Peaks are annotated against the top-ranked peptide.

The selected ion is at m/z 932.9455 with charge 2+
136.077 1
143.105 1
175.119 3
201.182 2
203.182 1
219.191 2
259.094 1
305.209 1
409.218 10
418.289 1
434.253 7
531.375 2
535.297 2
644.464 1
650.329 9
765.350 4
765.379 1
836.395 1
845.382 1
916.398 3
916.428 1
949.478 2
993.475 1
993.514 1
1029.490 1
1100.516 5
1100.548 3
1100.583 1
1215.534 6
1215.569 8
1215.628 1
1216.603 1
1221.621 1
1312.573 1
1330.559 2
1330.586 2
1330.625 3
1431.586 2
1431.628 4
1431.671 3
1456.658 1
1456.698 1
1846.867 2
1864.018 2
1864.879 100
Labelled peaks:
m/z 175.119: y1+
m/z 409.218: y3+
m/z 845.382: y7+
m/z 916.428: y8+
m/z 1029.490: y9+
m/z 1100.548: y10+
m/z 1215.569: y11+
m/z 1330.586: y12+
m/z 1431.628: y13+
m/z 434.253: b1+
m/z 535.297: b2+
m/z 650.329: b3+
m/z 765.350: b4+
m/z 836.395: b5+
m/z 949.478: b6+
m/z 1456.658: b11+
m/z 1312.573: y12-H2O+
m/z 1864.879: p+
m/z 136.077: imm Y
Candidates, best first:
1. (itraq8)-ETN(deam)DAIASAYDAYR	99%
Modifications: an iTRAQ 8-plex tag on the N-terminus and deamidation on N3
Chemical formula: C73[13C]7H121N20[15N]O30
Mass error: -1.6 ppm
Cleavages seen: 9 of 13
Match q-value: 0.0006
From protein: Succinate-semialdehyde dehydrogenase (Ahy_A07g035935, A0A445CEU3)
Location: 102-115
Species: Arachis hypogaea
Neutral mass: 1863.876 Da

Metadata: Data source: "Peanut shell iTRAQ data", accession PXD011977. Organism: Arachis hypogaea. Proteins were subjected to digestion with trypsin. Measurements were performed with TripleTOF 5600 as the instrument.